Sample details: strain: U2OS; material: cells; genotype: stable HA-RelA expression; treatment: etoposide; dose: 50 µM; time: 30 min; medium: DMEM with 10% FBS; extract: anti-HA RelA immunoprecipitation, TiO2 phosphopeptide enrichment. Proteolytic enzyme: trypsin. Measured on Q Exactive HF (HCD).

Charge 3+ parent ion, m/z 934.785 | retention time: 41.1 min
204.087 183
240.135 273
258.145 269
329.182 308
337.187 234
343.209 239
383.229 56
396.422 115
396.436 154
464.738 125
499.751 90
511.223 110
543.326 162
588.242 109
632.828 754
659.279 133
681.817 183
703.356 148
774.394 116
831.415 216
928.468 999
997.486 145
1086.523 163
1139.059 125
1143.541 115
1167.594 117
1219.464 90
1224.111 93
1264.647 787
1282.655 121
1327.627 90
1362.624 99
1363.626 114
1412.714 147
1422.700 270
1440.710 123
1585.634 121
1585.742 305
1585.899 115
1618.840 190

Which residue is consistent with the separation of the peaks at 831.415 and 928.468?
That is a gap of 97.053, so it matches proline (P) (residue mass 97.053).

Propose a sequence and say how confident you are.
ASVAVSSFEHAGPSLPGLS[+79.9663]PGAC[+57.0215]SLPAR
Certainty: 0.99

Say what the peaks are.
y9+ = 928.47 | y13-H3PO4+ = 1264.65 | y13-H3PO4++ = 632.83 | b4+ = 329.18 | b3-H2O+ = 240.14 | b15-H2O+ = 1422.70 | b3+ = 258.15 | y3+ = 343.21 | y8+ = 831.42 | y17-H3PO4+ = 1618.84 | y13++ = 681.82 | b11+ = 1086.52 | y5+ = 543.33 | y6+ = 703.36 | a15+ = 1412.71 | y9++ = 464.74 | y23-H3PO4++ = 1139.06 | b15+ = 1440.71 | y12-H3PO4+ = 1167.59 | y7+ = 774.39 | b12+ = 1143.54 | y13+ isotope = 1363.63 | y13+ = 1362.62 | y25-H3PO4++ = 1224.11 | b14+ = 1327.63

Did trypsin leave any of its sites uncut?
It has none.

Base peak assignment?
m/z 928.468 is y9+: the last 9 residues (PGACSLPAR), charge 1+.

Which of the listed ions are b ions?
b3, b4, b11, b12, b14 and b15.

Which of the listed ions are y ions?
y3, y5, y6, y7, y8, y9 and y13.